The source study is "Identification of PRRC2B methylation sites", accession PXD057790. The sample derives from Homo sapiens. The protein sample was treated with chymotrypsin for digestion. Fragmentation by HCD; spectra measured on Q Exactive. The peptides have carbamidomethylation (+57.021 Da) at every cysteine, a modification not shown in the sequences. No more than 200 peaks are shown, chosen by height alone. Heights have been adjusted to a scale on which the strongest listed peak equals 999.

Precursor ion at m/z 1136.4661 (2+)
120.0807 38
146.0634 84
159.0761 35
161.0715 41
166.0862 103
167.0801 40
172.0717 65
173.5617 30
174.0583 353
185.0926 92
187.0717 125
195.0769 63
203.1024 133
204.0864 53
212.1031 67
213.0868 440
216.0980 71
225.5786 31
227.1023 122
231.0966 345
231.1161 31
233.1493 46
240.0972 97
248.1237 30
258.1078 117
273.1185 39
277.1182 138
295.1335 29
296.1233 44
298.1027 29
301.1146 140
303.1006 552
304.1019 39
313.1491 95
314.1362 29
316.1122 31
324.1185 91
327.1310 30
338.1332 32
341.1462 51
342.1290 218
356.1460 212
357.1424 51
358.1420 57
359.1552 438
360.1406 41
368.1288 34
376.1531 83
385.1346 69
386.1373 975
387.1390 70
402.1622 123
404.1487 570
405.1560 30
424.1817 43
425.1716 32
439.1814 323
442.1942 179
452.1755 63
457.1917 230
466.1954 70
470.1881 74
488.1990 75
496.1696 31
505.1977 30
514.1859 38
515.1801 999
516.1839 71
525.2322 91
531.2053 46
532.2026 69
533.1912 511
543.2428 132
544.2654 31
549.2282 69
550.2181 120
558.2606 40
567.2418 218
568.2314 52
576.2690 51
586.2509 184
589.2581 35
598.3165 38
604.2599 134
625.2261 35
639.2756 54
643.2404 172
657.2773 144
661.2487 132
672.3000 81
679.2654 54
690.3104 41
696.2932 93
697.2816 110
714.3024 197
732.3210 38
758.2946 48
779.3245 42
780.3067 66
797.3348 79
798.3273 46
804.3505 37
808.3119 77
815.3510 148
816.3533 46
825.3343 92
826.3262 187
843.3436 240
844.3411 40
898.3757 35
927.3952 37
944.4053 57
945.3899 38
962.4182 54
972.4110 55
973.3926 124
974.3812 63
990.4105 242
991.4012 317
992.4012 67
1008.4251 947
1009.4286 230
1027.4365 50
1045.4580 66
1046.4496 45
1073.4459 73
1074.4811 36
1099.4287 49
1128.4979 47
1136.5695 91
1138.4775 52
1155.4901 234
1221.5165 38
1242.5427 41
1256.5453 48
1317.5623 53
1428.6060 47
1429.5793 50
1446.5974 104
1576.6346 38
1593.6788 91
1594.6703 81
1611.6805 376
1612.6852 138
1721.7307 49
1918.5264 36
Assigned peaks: y1 = 166.0862 | y4 = 466.1954 | y5 = 567.2418 | y7 = 797.3348 | y9 = 1008.4251 | y10 = 1155.4901 | y11 = 1256.5453 | y14 = 1611.6805 | b1 = 174.0583 | b2 = 303.1006 | b3 = 404.1487 | b4 = 533.1912 | b5 = 661.2487 | b6 = 758.2946 | b13 = 1576.6346 | y2-H2O = 277.1182 | y5-H2O = 549.2282 | y5-NH3 = 550.2181 | y6-NH3 = 679.2654 | y7-H2O = 779.3245 | y7-NH3 = 780.3067 | y9-H2O = 990.4105 | y9-NH3 = 991.4012 | y10-NH3 = 1138.4775 | y14-H2O = 1593.6788 | y15-H2O = 1721.7307 | b3-H2O = 386.1373 | b4-H2O = 515.1801 | b5-H2O = 643.2404 | b9-H2O = 1099.4287 | a1 = 146.0634 | a3 = 376.1531 | a4 = 505.1977 | internal-GE-CO = 159.0761 | internal-NG = 172.0717 | internal-GE = 187.0717 | internal-ET-CO = 203.1024 | internal-PN = 212.1031 | internal-ET-H2O = 213.0868 | internal-NT = 216.0980 | internal-PE = 227.1023 | internal-ET = 231.0966 | internal-EQ-H2O = 240.0972 | internal-EQ = 258.1078 | internal-TNG = 273.1185 | internal-NGE = 301.1146 | internal-PNT = 313.1491 | internal-PEE-H2O = 338.1332 | internal-TEQ-H2O = 341.1462 | internal-ETE-H2O = 342.1290 | internal-PEE = 356.1460 | internal-TEQ = 359.1552 | internal-ETE = 360.1406 | internal-ETNG = 402.1622 | internal-PNTE = 442.1942 | internal-PEET = 457.1917 | internal-ETEQ = 488.1990 | internal-PNTET = 543.2428 | internal-PEETF = 604.2599 | F immonium = 120.0807 | b2 M+1 = 304.1019 | b3-H2O M+1 = 387.1390 | b3 M+1 = 405.1560 | b4-H2O M+1 = 516.1839 | y9-NH3 M+1 = 992.4012 | y9 M+1 = 1009.4286 | y14-H2O M+1 = 1594.6703 | y14 M+1 = 1612.6852
Possible peptides:
1. (ac)-METEQPEETFPNTETNGEF | 99%
Chemical formula: C96H138N22O40S | Precursor mass error: +0.7 ppm | Bond coverage: 14 of 18 | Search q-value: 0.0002 | Protein match: Heterogeneous nuclear ribonucleoprotein K (HNRNPK, P61978) | Residues: 1-19 | Organism: Homo sapiens | Precursor neutral mass: 2270.918 Da | Stretches of unproven order: P11-N12, N16-E18